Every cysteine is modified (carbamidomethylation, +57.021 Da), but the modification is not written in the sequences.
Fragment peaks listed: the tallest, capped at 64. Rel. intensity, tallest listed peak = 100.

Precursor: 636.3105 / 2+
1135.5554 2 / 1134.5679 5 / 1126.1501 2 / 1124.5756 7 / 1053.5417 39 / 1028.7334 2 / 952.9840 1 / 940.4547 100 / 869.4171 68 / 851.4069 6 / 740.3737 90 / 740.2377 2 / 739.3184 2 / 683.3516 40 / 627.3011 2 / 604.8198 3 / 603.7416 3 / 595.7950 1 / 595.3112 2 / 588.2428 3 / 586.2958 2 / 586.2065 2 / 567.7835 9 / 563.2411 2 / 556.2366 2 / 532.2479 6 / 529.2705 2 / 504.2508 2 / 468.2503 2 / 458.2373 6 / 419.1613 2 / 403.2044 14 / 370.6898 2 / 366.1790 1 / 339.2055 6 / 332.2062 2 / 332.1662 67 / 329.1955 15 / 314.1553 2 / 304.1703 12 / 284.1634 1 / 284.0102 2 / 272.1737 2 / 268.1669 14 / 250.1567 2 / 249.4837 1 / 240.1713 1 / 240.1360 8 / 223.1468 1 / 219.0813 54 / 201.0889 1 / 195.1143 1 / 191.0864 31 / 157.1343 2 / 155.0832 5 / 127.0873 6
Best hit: M[Oxidation]ALAEGPGAEGPR
ID confidence: 0.99
PTMs: oxidation on M1; Elemental formula: C52H86N16O19S; Error: +7.0 ppm; Cleavages seen: 10 of 12; Source protein: Transcription intermediary factor 1-beta (TRIM28, Q13263); Location: 579-591; Protein's organism: Homo sapiens; Neutral mass: 1270.606 Da
Ions assigned:
155.0832 → b2-CH4SO
191.0864 → a2
201.0889 → internal AE
219.0813 → b2
268.1669 → b3-CH4SO
272.1737 → y2
304.1703 → a3
314.1553 → b3-H2O
329.1955 → y3
332.1662 → b3
339.2055 → b4-CH4SO
370.6898 → y8++
403.2044 → b4
458.2373 → y4
468.2503 → b5-CH4SO
504.2508 → a5
532.2479 → b5
586.2958 → y6
627.3011 → p-H2O++
683.3516 → y7
740.3737 → y8
851.4069 → y9-H2O
869.4171 → y9
940.4547 → y10
1053.5417 → y11
1124.5756 → y12

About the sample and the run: Sample: Homo sapiens. Fragmentation | HCD.